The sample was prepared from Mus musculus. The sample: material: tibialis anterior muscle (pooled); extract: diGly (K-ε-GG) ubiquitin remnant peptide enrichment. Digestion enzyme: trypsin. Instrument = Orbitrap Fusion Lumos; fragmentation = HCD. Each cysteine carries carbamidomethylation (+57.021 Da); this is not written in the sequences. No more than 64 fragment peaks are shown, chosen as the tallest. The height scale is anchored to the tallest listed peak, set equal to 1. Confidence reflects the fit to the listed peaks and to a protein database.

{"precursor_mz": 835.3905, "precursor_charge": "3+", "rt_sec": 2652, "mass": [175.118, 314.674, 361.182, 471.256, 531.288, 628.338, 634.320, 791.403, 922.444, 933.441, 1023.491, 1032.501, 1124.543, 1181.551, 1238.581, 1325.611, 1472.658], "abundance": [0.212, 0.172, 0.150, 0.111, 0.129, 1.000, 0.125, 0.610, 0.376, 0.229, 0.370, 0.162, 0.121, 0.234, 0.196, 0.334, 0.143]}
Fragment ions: y1 at 175.118, y3 at 361.182, y5 at 531.288, y6 at 628.338, y6^2 at 314.674, y7 at 791.403, y8 at 922.444, y9 at 1023.491, y10 at 1124.543, y11 at 1181.551, y12 at 1238.581, y13 at 1325.611, y14 at 1472.658, b3 at 471.256, b4 at 634.320, b7 at 933.441, b8 at 1032.501
Candidate peptides: {"K[GG]DLYANNVM[Oxidation]SGGTTMYPGIADR": "confident"}
Modified residues: a diglycine remnant of ubiquitin on K1 and oxidation on M9 | Molecular formula: C105H166N30O37S2 | Calculated mass: 2503.1472 Da | Error: +1.0 ppm | Backbone bonds with an ion: 15 of 21 | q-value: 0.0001 | Species: Mus musculus